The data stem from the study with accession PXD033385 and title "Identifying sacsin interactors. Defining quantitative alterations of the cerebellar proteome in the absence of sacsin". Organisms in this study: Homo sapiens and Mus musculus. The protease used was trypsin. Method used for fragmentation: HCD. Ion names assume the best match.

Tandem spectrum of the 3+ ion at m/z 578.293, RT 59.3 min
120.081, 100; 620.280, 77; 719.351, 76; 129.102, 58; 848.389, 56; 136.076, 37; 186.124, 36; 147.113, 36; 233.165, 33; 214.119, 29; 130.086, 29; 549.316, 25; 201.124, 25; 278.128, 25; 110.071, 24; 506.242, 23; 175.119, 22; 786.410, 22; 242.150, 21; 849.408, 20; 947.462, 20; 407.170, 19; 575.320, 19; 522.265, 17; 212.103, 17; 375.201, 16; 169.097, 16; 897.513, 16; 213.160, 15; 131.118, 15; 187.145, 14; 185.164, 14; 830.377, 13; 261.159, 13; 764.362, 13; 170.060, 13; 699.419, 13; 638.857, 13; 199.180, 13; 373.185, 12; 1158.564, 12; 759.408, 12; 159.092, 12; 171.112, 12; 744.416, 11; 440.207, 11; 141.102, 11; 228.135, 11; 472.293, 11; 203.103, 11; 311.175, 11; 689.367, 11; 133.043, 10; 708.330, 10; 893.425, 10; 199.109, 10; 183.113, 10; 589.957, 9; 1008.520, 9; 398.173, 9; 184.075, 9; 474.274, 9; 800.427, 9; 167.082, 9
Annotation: 120.081 immonium F, 171.112 TP-CO internal, 175.119 y1, 183.113 VT-H2O internal, 186.124 NV-CO internal, 199.109 TP internal, 201.124 VT internal, 212.103 PN internal, 214.119 NV internal, 228.135 LN internal, 233.165 a2, 261.159 b2, 278.128 y2, 375.201 b3, 407.170 y3, 474.274 b4, 506.242 y4, 575.320 b5, 620.280 y5, 719.351 y6, 786.410 b7, 830.377 y7-H2O, 848.389 y7, 947.462 y8, 1158.564 y10
Interpretation: FLNVTPNVEVNVECR 99%
Modifications: none; Residues the ladder does not order: F1-L2, P6-N7